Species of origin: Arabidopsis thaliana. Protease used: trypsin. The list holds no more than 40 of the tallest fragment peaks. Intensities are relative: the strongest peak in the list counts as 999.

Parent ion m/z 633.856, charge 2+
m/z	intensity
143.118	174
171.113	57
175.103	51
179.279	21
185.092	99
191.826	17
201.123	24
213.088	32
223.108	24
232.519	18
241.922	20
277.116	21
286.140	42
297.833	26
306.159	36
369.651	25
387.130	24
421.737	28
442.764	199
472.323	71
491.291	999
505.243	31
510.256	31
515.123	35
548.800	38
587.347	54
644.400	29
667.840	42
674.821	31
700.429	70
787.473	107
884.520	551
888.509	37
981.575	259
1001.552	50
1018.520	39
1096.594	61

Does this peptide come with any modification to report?
No, there is none to report.

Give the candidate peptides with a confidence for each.
  GIDPPSLDLLAR: 99%

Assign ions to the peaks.
y4 (472.323); y5 (587.347); y6 (700.429); y7 (787.473); y8 (884.520); y8 2+ (442.764); y9 (981.575); y9 2+ (491.291); y10 (1096.594); y10 2+ (548.800); b2 (171.113); b3 (286.140); a2 (143.118); int. PS (185.092); int. SL (201.123); int. DP (213.088); int. PPSLD (510.256)

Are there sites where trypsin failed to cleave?
It has none.